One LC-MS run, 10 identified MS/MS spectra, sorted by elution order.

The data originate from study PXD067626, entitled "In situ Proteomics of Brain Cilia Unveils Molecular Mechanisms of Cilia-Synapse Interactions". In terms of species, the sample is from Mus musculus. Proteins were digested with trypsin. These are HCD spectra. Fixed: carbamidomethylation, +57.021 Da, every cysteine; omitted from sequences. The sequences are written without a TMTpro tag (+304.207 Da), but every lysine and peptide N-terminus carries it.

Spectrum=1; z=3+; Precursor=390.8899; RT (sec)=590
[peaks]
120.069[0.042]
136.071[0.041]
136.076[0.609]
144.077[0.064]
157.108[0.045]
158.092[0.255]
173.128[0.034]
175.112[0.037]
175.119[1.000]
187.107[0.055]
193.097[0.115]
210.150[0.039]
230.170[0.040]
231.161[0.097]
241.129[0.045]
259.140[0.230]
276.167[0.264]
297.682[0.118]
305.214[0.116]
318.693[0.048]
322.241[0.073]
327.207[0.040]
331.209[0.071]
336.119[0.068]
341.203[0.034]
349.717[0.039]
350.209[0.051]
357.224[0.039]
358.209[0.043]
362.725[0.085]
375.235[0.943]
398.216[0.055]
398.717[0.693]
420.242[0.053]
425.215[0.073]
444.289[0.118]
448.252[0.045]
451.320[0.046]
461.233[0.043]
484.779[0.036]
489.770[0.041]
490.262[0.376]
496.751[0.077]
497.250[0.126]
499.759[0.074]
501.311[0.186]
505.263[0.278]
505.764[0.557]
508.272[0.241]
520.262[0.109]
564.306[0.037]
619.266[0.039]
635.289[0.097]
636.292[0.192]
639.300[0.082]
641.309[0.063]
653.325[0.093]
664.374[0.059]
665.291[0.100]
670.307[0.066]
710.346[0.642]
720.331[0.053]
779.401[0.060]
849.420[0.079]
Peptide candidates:
1. RGYDVTR [secure]
Modifications: only the fixed ones
Elemental formula: C44[13C]7H84N14[15N]2O15
Source protein: NADP-dependent malic enzyme, mitochondrial (Me3, Q8BMF3)
Order not fixed by the main ion series: none
What each peak is: y1 (175.119); y3 (375.235); b4 2+ (398.717); y6 (710.346); Y immonium (136.076); y4 (490.262); y2 (276.167); y1-NH3 (158.092); y2-NH3 (259.140); b2-NH3 (501.311); whole tag (305.214); b1 2+ (231.161); y5 (653.325); internal GYD (336.119); b4-NH3 (779.401); b3-NH3 (664.374); y1-H2O (157.108); b5 2+ (448.252); y3-NH3 (358.209); b6-H2O 2+ (489.770); y3-H2O (357.224); b3 2+ (341.203)

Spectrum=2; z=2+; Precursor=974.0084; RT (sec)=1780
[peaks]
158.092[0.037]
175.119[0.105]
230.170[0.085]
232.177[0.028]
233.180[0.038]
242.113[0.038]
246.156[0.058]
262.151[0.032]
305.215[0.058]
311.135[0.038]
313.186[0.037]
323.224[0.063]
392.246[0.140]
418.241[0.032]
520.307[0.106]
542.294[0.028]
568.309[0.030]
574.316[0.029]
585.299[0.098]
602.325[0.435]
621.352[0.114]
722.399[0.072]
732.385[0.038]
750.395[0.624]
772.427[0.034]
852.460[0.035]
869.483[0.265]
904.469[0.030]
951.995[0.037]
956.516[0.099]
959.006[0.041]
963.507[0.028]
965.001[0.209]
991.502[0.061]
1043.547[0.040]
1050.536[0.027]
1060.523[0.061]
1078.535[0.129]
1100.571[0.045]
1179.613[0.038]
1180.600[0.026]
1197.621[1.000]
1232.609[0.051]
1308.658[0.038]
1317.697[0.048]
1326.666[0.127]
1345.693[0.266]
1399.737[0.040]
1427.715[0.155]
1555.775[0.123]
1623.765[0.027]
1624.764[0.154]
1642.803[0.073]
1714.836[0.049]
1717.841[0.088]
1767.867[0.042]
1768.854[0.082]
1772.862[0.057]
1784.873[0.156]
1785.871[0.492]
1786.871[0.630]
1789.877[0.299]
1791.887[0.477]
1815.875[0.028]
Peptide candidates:
1. SQTEPGSSPGIPSGVSR [secure]
Modifications: only the fixed ones
Elemental formula: C75[13C]7H136N22[15N]2O30
Order not fixed by the main ion series: P12-S13, G14-V15
What each peak is: y13 (1197.621); b4 (750.395); y6 (602.325); b11 (1345.693); y9 (869.483); p-H2O 2+ (965.001); y15 (1427.715); b1 (392.246); b8 (1078.535); y14 (1326.666); y16 (1555.775); b3 (621.352); b2 (520.307); y1 (175.119); y10 (956.516); y6-NH3 (585.299); a4 (722.399); b7 (991.502); b8-H2O (1060.523); whole tag (305.215); b10 (1232.609); a11 (1317.697); y12 (1100.571); y11 (1043.547); y14-H2O (1308.658); y13-H2O (1179.613); internal PGS (242.113); b4-H2O (732.385); y1-NH3 (158.092); y9-NH3 (852.460); y8 (772.427); y4 (418.241); y2 (262.151); b6 (904.469); a7 (963.507); a8 (1050.536); y13-NH3 (1180.600)

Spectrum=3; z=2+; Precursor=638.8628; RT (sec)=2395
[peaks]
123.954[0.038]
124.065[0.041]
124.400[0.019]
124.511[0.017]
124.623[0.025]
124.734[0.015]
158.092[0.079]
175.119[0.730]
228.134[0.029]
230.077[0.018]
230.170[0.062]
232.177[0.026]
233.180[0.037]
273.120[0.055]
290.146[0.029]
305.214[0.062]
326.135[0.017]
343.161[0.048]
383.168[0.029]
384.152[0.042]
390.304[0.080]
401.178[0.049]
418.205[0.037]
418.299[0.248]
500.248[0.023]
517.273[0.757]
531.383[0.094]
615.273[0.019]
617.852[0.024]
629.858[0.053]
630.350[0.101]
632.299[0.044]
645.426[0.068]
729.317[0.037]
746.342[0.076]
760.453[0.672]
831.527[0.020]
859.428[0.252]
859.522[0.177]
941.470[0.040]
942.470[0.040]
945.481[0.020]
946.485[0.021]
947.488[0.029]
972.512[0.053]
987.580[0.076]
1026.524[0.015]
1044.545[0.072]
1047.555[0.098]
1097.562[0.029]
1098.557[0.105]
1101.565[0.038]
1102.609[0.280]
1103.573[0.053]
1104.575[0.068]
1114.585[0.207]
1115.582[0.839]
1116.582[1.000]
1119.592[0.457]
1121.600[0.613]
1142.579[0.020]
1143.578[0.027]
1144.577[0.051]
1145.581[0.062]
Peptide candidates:
1. ILNDVQDR [secure]
Modifications: only the fixed ones
Elemental formula: C48[13C]7H94N14[15N]2O18
Order not fixed by the main ion series: none
What each peak is: y4 (517.273); y1 (175.119); b4 (760.453); b7 (1102.609); y7 (859.428); b1 (418.299); b5 (859.522); p-NH3 2+ (630.350); b2 (531.383); a1 (390.304); y1-NH3 (158.092); y6 (746.342); b6 (987.580); b3 (645.426); whole tag (305.214); y2-NH3 (273.120); p-H2O 2+ (629.858); y3-NH3 (401.178); internal LND (343.161); y5 (632.299); y6-NH3 (729.317); y3 (418.205); y2 (290.146); internal LN (228.134); y4-NH3 (500.248); a5 (831.527); y5-NH3 (615.273); internal ND (230.077)

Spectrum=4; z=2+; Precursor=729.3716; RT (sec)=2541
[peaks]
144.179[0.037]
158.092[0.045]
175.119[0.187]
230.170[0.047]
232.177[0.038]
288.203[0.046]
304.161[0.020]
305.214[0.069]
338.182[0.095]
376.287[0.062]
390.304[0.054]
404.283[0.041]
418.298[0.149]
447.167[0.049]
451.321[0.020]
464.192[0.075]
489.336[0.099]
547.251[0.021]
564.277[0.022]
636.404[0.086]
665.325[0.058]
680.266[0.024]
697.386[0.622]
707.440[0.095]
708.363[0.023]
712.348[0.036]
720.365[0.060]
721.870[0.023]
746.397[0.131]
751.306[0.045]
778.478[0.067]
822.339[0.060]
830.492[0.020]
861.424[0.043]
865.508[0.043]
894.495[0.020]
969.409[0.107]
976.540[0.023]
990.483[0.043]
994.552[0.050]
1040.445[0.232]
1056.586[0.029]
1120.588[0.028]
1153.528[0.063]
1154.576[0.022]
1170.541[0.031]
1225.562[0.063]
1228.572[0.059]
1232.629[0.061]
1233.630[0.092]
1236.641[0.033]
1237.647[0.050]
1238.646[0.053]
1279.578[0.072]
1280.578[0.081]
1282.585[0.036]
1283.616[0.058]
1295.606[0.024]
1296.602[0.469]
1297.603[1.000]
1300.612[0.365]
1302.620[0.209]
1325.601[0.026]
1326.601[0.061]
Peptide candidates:
1. LAFAASECER [secure]
Modifications: only the fixed ones
Elemental formula: C56[13C]7H101N15[15N]2O20S
Source protein: Valine--tRNA ligase, mitochondrial (Vars2, Q3U2A8)
Order not fixed by the main ion series: none
What each peak is: y9 (1040.445); y1 (175.119); b1 (418.298); y8 (969.409); b2 (489.336); b4 (707.440); b3 (636.404); y3 (464.192); whole tag (305.214); b5 (778.478); p-H2O 2+ (720.365); y7 (822.339); b9 (1283.616); a1 (390.304); b7 (994.552); y3-NH3 (447.167); y1-NH3 (158.092); y6 (751.306); b6 (865.508); y5 (680.266); b7-H2O (976.540); b8 (1154.576); y2 (304.161)
Another precursor seems to contribute: VM[Oxidation]LETPEYR, charge 2, m/z 729.39; its peaks: y2 (338.182); y4 (564.277); y5 (665.325); b5 (894.495); b7 (1120.588)

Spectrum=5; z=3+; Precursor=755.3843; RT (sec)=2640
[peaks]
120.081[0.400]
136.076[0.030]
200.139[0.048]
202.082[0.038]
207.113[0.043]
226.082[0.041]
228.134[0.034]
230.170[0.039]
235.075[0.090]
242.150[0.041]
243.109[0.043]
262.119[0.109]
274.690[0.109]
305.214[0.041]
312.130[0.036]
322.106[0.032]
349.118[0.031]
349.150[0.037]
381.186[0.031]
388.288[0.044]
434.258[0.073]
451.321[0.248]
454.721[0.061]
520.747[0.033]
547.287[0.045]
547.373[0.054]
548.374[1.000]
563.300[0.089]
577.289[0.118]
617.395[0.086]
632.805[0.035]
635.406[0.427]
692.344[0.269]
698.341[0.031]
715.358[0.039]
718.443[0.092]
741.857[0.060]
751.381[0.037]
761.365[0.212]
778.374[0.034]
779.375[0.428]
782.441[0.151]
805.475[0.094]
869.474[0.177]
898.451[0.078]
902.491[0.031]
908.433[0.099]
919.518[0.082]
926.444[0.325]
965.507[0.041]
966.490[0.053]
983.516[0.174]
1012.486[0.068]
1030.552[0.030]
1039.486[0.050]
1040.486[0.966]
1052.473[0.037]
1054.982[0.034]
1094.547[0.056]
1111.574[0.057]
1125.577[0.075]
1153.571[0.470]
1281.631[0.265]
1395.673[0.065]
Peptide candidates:
1. EEESFNIQNSM[Oxidation]SPK [secure]
Modifications: oxidation on M11
Elemental formula: C84[13C]14H156N20[15N]4O34S
Source protein: Chondroitin sulfate proteoglycan 5 (Cspg5, Q71M36)
Order not fixed by the main ion series: none
What each peak is: y2 (548.374); b6 (1040.486); b7 (1153.571); b4 (779.375); y3 (635.406); F immonium (120.081); b5 (926.444); b3 (692.344); b8 (1281.631); y1 (451.321); b4-H2O (761.365); y5 (869.474); y6 (983.516); y4 (782.441); y2 2+ (274.690); internal FN (262.119); b5-H2O (908.433); y5-CH4SO (805.475); y4-CH4SO (718.443); internal SM[Oxidation] (235.075); b2 (563.300); y3-H2O (617.395); y6-CH4SO (919.518); a5 (898.451); a7 (1125.577); b1 (434.258); a6 (1012.486); b9 (1395.673); y7 (1111.574); y7-NH3 (1094.547); y6-NH3 (966.490); internal NI-CO (200.139); y7-H2O 2+ (547.287); internal QN (243.109); whole tag (305.214); internal IQ (242.150); y6-H2O (965.507); internal NS (202.082); a4 (751.381); internal SFN (349.150); internal NI (228.134); internal SM[Oxidation]S (322.106); internal NSM[Oxidation] (349.118)

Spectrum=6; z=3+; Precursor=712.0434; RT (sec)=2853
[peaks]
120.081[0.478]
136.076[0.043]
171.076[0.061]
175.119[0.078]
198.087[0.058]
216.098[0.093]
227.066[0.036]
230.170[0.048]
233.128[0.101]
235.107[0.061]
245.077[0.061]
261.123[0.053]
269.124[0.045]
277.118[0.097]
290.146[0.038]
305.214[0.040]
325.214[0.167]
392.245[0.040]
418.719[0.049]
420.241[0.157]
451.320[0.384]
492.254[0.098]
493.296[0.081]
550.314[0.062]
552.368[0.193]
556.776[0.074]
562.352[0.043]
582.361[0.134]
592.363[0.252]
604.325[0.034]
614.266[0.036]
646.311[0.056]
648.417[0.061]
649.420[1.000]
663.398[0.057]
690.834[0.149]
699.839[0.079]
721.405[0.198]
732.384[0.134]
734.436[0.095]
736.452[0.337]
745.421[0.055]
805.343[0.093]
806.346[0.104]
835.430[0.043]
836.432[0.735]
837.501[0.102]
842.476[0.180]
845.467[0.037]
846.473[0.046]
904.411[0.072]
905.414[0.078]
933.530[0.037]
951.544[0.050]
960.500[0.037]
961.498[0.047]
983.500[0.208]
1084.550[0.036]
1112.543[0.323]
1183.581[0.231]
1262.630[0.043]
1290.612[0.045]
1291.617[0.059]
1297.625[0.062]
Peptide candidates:
1. STVEDFEANTSPTK [secure]
Modifications: only the fixed ones
Elemental formula: C80[13C]14H150N18[15N]4O33
Source protein: Protein FAM171B (Fam171b, Q14CH0)
Order not fixed by the main ion series: none
What each peak is: y3 (649.420); b5 (836.432); F immonium (120.081); y1 (451.320); y4 (736.452); b7 (1112.543); b3 (592.363); b8 (1183.581); b6 (983.500); b4 (721.405); y2 (552.368); y3 2+ (325.214); y5 (837.501); internal FE (277.118); internal NT (216.098); b2 (493.296); b9 (1297.625); internal ED (245.077); internal NT-H2O (198.087); y6 (951.544); whole tag (305.214); b1 (392.245); y6-H2O (933.530); a7 (1084.550); internal ED-H2O (227.066)

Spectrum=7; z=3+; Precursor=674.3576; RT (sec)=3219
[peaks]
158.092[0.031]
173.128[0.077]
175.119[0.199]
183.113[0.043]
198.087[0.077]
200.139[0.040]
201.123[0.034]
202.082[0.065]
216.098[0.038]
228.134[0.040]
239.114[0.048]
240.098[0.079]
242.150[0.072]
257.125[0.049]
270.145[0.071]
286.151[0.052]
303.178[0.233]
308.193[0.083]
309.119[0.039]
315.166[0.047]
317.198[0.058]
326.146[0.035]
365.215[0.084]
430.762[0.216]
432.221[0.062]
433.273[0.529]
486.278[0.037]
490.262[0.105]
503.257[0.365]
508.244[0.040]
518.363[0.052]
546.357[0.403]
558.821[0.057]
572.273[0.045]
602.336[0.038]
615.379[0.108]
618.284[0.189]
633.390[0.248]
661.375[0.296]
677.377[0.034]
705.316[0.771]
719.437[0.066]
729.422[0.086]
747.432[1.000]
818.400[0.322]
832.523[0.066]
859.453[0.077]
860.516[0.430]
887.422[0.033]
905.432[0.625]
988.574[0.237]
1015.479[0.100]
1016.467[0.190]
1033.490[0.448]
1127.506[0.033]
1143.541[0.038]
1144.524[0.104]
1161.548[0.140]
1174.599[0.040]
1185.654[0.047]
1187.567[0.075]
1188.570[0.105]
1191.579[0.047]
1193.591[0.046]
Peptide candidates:
1. QISNLQQSISDAEQR [secure]
Modifications: only the fixed ones
Elemental formula: C77[13C]7H142N24[15N]2O31
Source protein: Keratin, type II cytoskeletal 1 (KRT1, P04264)
Order not fixed by the main ion series: none
What each peak is: b4 (747.432); y6 (705.316); y8 (905.432); b1 (433.273); y9 (1033.490); b5 (860.516); b2 (546.357); y4 (503.257); y7 (818.400); b3 (633.390); b6 (988.574); y2 (303.178); y1 (175.119); y9-NH3 (1016.467); y5 (618.284); y10 (1161.548); b3-H2O (615.379); y10-NH3 (1144.524); y9-H2O (1015.479); b4-H2O (729.422); internal QS-H2O (198.087); internal IS-CO (173.128); internal LQ (242.150); a4 (719.437); a5 (832.523); internal SN (202.082); y3 (432.221); y2-NH3 (286.151); a2 (518.363); internal QQ (257.125); b8-H2O (1185.654); internal ISN (315.166); y10-H2O 2+ (572.273); internal IS-H2O (183.113); internal NL-CO (200.139); internal NL (228.134); y9-H2O 2+ (508.244); internal QS (216.098); y10-H2O (1143.541); internal IS (201.123); y8-H2O (887.422); y1-NH3 (158.092)

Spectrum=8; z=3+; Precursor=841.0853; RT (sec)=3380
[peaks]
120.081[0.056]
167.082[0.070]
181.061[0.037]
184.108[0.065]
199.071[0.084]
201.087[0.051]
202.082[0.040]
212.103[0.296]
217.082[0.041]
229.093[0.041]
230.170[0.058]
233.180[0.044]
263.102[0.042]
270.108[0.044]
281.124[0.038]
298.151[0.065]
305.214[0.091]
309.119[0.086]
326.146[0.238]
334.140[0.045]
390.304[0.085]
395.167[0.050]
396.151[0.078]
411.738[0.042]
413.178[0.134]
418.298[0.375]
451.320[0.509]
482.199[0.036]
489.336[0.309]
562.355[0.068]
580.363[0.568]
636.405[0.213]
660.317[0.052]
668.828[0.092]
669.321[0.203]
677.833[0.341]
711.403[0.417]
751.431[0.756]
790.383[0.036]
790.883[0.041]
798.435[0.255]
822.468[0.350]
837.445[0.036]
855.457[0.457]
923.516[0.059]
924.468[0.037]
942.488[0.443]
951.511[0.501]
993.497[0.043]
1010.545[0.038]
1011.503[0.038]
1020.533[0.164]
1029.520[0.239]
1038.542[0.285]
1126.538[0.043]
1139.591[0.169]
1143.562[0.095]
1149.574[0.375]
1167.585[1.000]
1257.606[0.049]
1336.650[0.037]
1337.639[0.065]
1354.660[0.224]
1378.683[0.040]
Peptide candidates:
1. IAFDAESEPNNSSGSMEK [secure]
Modifications: only the fixed ones
Elemental formula: C94[13C]14H171N23[15N]4O39S
Source protein: Engulfment and cell motility protein 1 (Elmo1, Q8BPU7)
Order not fixed by the main ion series: none
What each peak is: b8 (1167.585); b4 (751.431); y2 (580.363); y1 (451.320); b6 (951.511); y5 (855.457); y6 (942.488); y3 (711.403); b8-H2O (1149.574); b1 (418.298); b5 (822.468); y10 2+ (677.833); b2 (489.336); internal PN (212.103); b7 (1038.542); y4 (798.435); y7 (1029.520); internal PNN (326.146); y10 (1354.660); b3 (636.405); y10-NH3 2+ (669.321); a8 (1139.591); b7-H2O (1020.533); internal PNNS (413.178); y8 (1143.562); y10-H2O 2+ (668.828); whole tag (305.214); a1 (390.304); internal ES-H2O (199.071); y2-H2O (562.355); y10-NH3 (1337.639); internal PN-CO (184.108); a6 (923.516); F immonium (120.081); internal AE (201.087); y9 (1257.606); internal AFD (334.140); y8-NH3 (1126.538); internal FD (263.102); internal NN (229.093); internal ES (217.082); b10 (1378.683); internal NS (202.082); y7-H2O (1011.503); a7 (1010.545); y10-H2O (1336.650); y5-H2O (837.445)

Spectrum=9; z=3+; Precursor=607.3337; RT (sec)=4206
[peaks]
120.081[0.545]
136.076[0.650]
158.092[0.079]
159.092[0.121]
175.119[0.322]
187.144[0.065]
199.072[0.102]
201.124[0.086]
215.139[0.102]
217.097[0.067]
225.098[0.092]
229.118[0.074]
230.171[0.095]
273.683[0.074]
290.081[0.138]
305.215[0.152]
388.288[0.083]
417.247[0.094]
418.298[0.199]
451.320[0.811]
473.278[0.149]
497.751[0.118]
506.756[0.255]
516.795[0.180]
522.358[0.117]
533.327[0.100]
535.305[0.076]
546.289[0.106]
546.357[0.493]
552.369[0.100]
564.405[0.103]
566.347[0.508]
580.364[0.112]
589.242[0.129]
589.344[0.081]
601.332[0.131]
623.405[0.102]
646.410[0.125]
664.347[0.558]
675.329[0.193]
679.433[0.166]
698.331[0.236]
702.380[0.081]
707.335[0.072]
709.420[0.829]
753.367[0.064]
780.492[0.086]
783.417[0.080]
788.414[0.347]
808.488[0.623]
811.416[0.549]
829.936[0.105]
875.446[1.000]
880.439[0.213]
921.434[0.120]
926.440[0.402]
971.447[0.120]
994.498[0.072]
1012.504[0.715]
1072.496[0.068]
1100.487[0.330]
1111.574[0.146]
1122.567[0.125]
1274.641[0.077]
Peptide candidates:
1. IQYVHSLEELER [secure]
Modifications: only the fixed ones
Elemental formula: C75[13C]7H131N19[15N]2O25
Source protein: Caytaxin (Atcay, Q8BHE3)
Order not fixed by the main ion series: L10-E11
What each peak is: y7 (875.446); b3 (709.420); y8 (1012.504); Y immonium (136.076); b4 (808.488); b2 (546.357); y6 (788.414); y1 (175.119); y8 2+ (506.756); b1 (418.298); y5 (675.329); b6 2+ (516.795); whole tag (305.215); b5 2+ (473.278); y9 (1111.574); p-H2O 3+ (601.332); y8-H2O 2+ (497.751); y4 (546.289); y3 (417.247); internal HS (225.098); internal SL (201.124); a4 (780.492); b9 2+ (702.380); y1-NH3 (158.092); y10 (1274.641); y8-H2O (994.498)

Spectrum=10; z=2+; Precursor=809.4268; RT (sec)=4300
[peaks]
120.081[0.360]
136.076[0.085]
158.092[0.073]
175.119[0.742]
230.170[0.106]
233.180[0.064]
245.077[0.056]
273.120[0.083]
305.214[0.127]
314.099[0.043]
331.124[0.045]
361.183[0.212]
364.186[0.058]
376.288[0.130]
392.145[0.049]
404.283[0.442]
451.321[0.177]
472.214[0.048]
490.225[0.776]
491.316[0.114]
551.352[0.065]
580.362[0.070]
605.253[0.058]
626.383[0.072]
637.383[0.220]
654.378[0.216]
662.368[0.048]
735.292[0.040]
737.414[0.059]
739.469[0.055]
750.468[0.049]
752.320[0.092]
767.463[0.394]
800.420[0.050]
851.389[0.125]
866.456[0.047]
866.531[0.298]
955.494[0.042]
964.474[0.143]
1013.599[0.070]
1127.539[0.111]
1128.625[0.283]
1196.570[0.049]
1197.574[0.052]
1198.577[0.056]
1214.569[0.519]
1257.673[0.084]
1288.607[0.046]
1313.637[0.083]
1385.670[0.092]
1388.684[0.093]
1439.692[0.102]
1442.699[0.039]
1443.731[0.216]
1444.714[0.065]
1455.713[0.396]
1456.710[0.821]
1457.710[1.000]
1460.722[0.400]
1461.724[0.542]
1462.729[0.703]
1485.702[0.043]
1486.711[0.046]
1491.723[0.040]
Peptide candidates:
1. VSYLVFDEADR [secure]
Modifications: only the fixed ones
Elemental formula: C67[13C]7H113N15[15N]2O23
Source protein: ATP-dependent RNA helicase DDX42 (Ddx42, Q810A7)
Order not fixed by the main ion series: A9-D10
What each peak is: y4 (490.225); y1 (175.119); y10 (1214.569); b1 (404.283); b4 (767.463); F immonium (120.081); b5 (866.531); b7 (1128.625); b10 (1443.731); b3 (654.378); y3 (361.183); y8 (964.474); a1 (376.288); whole tag (305.214); y7 (851.389); b2 (491.316); y9 (1127.539); y6 (752.320); Y immonium (136.076); b8 (1257.673); y2-NH3 (273.120); y1-NH3 (158.092); a3 (626.383); b6 (1013.599); y5 (605.253); internal SYL (364.186); internal DE (245.077); a4 (739.469); p-H2O 2+ (800.420); internal FDE (392.145); y4-H2O (472.214); y6-NH3 (735.292)